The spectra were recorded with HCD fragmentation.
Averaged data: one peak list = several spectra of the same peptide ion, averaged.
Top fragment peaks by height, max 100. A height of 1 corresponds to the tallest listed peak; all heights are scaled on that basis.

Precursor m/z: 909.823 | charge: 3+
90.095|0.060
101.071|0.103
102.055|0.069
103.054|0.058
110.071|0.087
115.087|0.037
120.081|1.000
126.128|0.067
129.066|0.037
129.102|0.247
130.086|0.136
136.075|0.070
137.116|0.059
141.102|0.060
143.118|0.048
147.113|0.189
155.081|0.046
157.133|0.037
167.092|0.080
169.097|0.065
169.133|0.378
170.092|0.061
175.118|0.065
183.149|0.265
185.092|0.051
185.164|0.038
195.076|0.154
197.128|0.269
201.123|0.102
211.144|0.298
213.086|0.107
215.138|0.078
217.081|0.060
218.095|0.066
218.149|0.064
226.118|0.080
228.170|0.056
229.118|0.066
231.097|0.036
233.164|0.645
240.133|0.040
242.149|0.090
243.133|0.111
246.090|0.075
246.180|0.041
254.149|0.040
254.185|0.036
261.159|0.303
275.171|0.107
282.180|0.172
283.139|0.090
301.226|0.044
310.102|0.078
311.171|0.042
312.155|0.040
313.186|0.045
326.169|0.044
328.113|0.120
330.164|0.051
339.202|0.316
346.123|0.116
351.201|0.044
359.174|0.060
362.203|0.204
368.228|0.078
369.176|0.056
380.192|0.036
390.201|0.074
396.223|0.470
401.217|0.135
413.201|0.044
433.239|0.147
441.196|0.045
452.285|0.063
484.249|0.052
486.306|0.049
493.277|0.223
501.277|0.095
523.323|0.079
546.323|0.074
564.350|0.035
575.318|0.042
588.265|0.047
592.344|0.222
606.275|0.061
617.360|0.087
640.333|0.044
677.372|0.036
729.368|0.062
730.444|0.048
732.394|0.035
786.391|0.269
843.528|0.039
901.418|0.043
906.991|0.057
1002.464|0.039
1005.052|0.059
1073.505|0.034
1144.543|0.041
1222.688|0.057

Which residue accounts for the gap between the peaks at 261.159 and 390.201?
With a residue mass of 129.043, glutamate (E) matches the gap of 129.042.

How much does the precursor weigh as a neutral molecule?
The neutral mass is 2726.447 Da, from (m/z − 1.00728) × 3.

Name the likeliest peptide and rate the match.
FLETDIPVFGIC[+57.0215]LGH[+57.0215]QLLALASGAK
Confidence in the match: 99%

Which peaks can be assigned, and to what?
101.071 Q immonium, 102.055 E immonium, 110.071 H immonium, 120.081 F immonium, 129.102 y1-H2O, 130.086 y1-NH3, 147.113 y1, 201.123 y2-NH3, 218.149 y2, 233.164 a2, 261.159 b2, 275.171 y3, 312.155 internal TDI-H2O, 326.169 internal DIP, 328.113 internal ETD-H2O, 330.164 internal TDI, 346.123 internal ETD, 362.203 y4, 390.201 b3, 401.217 internal PVFG, 433.239 y5, 546.323 y6, 588.265 b5-H2O, 606.275 b5, 617.360 y7, 730.444 y8, 843.528 y9, 906.991 y17++, 1005.052 y19++, 1222.688 y12

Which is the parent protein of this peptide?
Carbamoyl phosphate synthase small chain (carA, P0A6F1), residues 258 to 282.

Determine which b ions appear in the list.
b2, b3 and b5.

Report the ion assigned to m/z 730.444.
That's y8 at m/z 730.444, in other words the last 8 residues (LALASGAK), charge 1+.

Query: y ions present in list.
y1, y2, y3, y4, y5, y6, y7, y8, y9, y12, y17 and y19.